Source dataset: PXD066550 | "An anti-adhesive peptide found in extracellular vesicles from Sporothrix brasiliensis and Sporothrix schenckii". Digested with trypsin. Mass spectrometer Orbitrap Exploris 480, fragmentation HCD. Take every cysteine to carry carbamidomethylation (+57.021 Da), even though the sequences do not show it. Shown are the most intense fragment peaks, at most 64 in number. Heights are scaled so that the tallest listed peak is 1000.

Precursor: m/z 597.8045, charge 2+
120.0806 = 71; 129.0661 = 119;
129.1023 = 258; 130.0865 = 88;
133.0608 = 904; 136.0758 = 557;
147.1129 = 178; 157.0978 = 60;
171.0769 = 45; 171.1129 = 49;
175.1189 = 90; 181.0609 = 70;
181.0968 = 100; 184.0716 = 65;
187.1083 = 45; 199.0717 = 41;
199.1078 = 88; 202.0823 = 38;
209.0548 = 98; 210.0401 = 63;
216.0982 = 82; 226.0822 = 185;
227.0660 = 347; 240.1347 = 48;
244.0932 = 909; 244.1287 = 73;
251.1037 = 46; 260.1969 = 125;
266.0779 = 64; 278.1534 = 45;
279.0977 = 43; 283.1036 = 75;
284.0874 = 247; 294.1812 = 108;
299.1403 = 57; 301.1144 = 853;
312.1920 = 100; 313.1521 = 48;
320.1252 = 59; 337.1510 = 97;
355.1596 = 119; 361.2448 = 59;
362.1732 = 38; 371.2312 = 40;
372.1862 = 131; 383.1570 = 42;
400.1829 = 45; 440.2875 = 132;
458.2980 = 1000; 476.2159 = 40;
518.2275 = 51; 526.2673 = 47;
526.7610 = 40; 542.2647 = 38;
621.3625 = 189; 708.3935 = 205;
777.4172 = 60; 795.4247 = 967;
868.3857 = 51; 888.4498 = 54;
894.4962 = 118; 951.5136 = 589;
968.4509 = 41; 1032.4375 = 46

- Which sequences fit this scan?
  DQGVSSYPTIK, 0.99

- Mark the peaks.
  y1 147.1129; y2 260.1969; y3 361.2448; y4 458.2980; y5 621.3625; y6 708.3935; y7 795.4247; y8 894.4962; y9 951.5136; b2 244.0932; b3 301.1144; b4 400.1829; y1-H2O 129.1023; y1-NH3 130.0865; y4-H2O 440.2875; y7-H2O 777.4172; b2-H2O 226.0822; b2-NH3 227.0660; b3-H2O 283.1036; b3-NH3 284.0874; b4-NH3 383.1570; a2 216.0982; a4 372.1862; int GV 157.0978; int PT-CO 171.1129; int PT-H2O 181.0968; int VS 187.1083; int PT 199.1078; int GVS 244.1287; int SY 251.1037; int PTI-H2O 294.1812; int PTI 312.1920; int YPT 362.1732; imm Y 136.0758

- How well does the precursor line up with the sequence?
  The error is +1.4 ppm relative to the theoretical m/z of 597.8037.